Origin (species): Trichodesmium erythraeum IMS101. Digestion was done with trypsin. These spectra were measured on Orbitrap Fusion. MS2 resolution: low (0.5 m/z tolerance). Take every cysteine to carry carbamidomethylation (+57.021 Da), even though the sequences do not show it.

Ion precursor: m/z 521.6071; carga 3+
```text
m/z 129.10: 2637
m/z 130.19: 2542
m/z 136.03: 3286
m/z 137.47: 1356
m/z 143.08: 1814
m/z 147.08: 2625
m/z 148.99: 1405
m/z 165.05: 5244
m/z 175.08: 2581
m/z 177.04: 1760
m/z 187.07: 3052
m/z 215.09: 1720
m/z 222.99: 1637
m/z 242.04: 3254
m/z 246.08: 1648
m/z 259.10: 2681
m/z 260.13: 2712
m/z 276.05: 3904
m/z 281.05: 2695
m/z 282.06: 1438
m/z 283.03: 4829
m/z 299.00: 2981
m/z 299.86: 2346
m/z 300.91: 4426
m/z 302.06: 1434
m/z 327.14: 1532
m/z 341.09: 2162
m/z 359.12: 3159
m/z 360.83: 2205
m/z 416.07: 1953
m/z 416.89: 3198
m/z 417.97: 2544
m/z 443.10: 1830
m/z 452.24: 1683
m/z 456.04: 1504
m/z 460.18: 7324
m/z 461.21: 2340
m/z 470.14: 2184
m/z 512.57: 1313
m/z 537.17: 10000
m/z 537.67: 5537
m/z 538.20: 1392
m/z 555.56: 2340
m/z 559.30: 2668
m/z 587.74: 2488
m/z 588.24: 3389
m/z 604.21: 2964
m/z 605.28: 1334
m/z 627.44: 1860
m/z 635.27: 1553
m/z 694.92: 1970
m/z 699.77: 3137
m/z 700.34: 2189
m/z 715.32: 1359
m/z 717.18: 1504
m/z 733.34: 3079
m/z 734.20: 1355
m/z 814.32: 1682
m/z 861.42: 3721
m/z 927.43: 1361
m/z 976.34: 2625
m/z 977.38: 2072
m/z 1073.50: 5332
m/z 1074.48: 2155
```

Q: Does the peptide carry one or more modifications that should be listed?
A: None to report.

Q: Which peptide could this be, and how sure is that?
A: FQLTPDKETNEIK
Match probability: 0.99

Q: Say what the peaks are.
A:
* 537.17 = y9++
* 1073.50 = y9
* 276.05 = b2
* 861.42 = y7
* 733.34 = y6
* 604.21 = y5
* 260.13 = y2
* 259.10 = b2-NH3
* 559.30 = a5
* 129.10 = y1-H2O
* 147.08 = y1
* 976.34 = y8
* 587.74 = y10++ or b10++
* 1074.48 = y9 M+1
* 977.38 = y8 M+1
* 715.32 = y6-H2O
* 734.20 = y6 M+1
* 605.28 = y5 M+1

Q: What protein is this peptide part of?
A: SSS sodium solute transporter superfamily (Tery_3406, Q10Z17), residues 340 to 352.

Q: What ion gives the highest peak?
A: The ion observed at m/z 537.17 is y9++. It represents the last 9 residues (PDKETNEIK), charge 2+.